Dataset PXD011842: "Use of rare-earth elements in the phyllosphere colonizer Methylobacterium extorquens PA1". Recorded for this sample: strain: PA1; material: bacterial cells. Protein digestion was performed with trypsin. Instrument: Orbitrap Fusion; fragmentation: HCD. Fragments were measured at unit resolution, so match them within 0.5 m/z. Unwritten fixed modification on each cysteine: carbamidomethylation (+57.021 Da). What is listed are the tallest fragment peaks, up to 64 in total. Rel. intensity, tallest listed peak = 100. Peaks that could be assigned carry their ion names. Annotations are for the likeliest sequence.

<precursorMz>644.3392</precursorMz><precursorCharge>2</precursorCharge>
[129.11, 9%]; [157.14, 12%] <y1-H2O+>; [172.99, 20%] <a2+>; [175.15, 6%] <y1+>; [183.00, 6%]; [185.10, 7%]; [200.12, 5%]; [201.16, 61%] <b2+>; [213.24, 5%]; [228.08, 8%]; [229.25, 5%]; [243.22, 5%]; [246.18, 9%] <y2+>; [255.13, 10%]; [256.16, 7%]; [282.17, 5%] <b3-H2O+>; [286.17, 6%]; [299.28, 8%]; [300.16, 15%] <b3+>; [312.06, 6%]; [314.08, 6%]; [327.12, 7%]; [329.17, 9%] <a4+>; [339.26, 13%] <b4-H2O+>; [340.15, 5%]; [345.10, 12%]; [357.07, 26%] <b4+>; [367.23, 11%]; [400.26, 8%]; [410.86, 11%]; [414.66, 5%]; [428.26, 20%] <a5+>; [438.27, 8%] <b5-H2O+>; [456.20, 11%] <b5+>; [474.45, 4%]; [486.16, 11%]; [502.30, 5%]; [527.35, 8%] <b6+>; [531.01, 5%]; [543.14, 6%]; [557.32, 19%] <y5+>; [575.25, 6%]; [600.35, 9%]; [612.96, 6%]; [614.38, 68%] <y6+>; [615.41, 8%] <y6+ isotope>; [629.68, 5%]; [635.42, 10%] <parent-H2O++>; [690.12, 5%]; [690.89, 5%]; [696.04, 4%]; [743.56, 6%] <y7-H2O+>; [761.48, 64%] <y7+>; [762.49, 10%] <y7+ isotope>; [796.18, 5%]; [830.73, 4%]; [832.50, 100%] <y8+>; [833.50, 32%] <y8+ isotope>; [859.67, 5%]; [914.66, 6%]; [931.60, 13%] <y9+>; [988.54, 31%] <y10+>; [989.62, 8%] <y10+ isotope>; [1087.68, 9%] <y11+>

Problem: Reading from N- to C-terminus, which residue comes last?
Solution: R (arginine).

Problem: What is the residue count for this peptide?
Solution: Residues: 13.

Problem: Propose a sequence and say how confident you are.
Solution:
- AEVGVAFGPDVAR (99%)

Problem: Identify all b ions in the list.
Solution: b2, b3, b4, b5 and b6.